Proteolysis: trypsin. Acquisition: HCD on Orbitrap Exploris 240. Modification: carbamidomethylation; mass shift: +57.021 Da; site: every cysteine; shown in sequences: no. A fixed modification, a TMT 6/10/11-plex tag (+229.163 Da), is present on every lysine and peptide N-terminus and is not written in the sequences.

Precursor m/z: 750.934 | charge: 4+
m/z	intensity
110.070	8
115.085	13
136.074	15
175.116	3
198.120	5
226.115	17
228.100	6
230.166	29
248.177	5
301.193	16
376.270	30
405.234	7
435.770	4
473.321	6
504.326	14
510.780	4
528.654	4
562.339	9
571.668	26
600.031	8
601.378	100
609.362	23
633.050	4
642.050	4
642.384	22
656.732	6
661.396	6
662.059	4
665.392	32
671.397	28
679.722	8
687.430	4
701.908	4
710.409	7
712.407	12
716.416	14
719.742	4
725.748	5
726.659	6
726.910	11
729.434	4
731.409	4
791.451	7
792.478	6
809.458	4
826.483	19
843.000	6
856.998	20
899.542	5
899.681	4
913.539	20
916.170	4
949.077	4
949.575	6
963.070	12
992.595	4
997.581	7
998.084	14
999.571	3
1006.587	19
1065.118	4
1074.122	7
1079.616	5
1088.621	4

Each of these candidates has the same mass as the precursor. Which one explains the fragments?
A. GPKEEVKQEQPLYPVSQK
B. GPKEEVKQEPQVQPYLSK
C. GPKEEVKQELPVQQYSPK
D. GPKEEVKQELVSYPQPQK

Chosen: D (GPKEEVKQELVSYPQPQK).

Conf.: confident, 99%
Ion assignments: {"Y immonium": 136.07, "PQ-28 internal": 198.12, "PQ internal": 226.12, "tag ion": 230.17, "y3(2+)": 301.19, "y1": 376.27, "y5-17(2+)": 405.23, "b4(2+)": 435.77, "y2": 504.33, "b8(3+)": 528.65, "b9(3+)": 571.67, "y3": 601.38, "b10(3+)": 609.36, "b11(3+)": 642.38, "b12(3+)": 671.40, "y4-17": 712.41, "b13(3+)": 725.75, "y4": 729.43, "b8(2+)": 792.48, "y5-17": 809.46, "y5": 826.48, "b9(2+)": 857.00, "b10(2+)": 913.54, "b11(2+)": 963.07, "b12-18(2+)": 997.58, "b12-18(2+)+i": 998.08, "b5": 999.57, "b12(2+)": 1006.59}